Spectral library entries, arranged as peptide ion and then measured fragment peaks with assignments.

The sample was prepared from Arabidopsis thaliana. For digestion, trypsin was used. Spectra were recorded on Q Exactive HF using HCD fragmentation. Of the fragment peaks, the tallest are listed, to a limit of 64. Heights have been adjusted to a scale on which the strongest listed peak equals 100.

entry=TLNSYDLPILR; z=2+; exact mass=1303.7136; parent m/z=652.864
101.0718 / 20
102.0558 / 9
110.0723 / 9
115.0872 / 3
120.0811 / 34
127.0507 / 5
129.0663 / 3
129.1024 / 14
130.0509 / 3
130.0654 / 9
132.1023 / 5
133.0865 / 5
136.0761 / 34 "immonium Y"
143.1181 / 3
145.0612 / 4
147.1130 / 5
155.0816 / 3
159.0924 / 12
171.1129 / 5
174.0868 / 7 "int. NS-CO"
175.0865 / 3
175.1198 / 16 "y1"
183.1498 / 3 "int. LP-CO"
187.1444 / 100 "a2"
193.0991 / 3
194.5237 / 3
197.1296 / 4 "b2-H2O"
199.1086 / 9
200.1404 / 4 "int. LN-CO"
202.0833 / 10 "int. NS"
211.1437 / 9 "int. LP"
215.0668 / 3
215.1388 / 17 "b2"
228.1347 / 3 "int. LN"
235.1081 / 57
242.0774 / 10
242.1513 / 5
243.1341 / 4
244.1667 / 10
260.0889 / 5
263.1031 / 9
271.1758 / 3 "y2-NH3"
272.1600 / 4
286.1408 / 11
302.1503 / 12
343.1964 / 3
433.2142 / 3
481.3168 / 11 "y4-NH3"
498.3410 / 38 "y4"
611.4247 / 64 "y5"
625.2700 / 4
726.4545 / 29 "y6"
727.4717 / 3
781.3129 / 3
782.3174 / 3
799.3369 / 9
881.3330 / 3
889.5126 / 14 "y7"
912.4224 / 21
976.5484 / 19 "y8"
1016.4062 / 14
1041.4722 / 4
1073.5551 / 3 "y9-NH3"
1090.5973 / 21 "y9"
Confidence: 99%

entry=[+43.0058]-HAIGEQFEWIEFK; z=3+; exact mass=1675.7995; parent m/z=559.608
120.0812 / 100 "immonium F"
127.0759 / 3
129.1026 / 35 "y1-H2O"
130.0652 / 10
130.0867 / 11 "y1-NH3"
132.0808 / 9
133.0858 / 10
147.1132 / 17 "y1"
153.0778 / 12 "a1"
157.0607 / 3
159.0920 / 45 "immonium W"
170.0604 / 4
181.0725 / 21 "b1"
187.0861 / 17
207.0895 / 3
209.1041 / 8
217.0818 / 4
230.0934 / 4
231.1138 / 10
235.0841 / 3
243.1342 / 10 "int. IE"
249.1238 / 8 "int. FE-CO"
252.1098 / 48 "b2"
255.1506 / 4
259.1091 / 3 "int. FE-H2O"
261.1325 / 9
268.1637 / 3
270.1217 / 3
272.1756 / 18 "int. WI-CO"
277.1188 / 8 "int. FE"
288.1363 / 3 "int. EW-CO"
294.1826 / 29 "y2"
300.1694 / 4 "int. WI"
302.1721 / 12
304.1790 / 4
316.1277 / 3 "int. EW"
320.1723 / 22
322.1874 / 3
331.1968 / 3
337.1985 / 4 "a3"
348.1660 / 9
365.1930 / 14 "b3"
396.2619 / 2
399.1671 / 3
405.2171 / 21 "y3-H2O"
411.2055 / 3 "int. EWI-H2O"
422.2141 / 14 "b4"
423.2242 / 11 "y3"
429.2116 / 8 "int. EWI"
508.2524 / 8
534.2327 / 4
536.3092 / 10 "y4"
551.2577 / 15 "b5"
568.2861 / 5
636.3110 / 8
662.2937 / 3 "b6-NH3"
679.3161 / 9 "b6"
722.3875 / 12 "y5"
723.3814 / 3
726.4456 / 3
727.4567 / 4
833.4233 / 3 "y6-H2O"
851.4362 / 8 "y6"
1679.2708 / 3
Confidence: 90%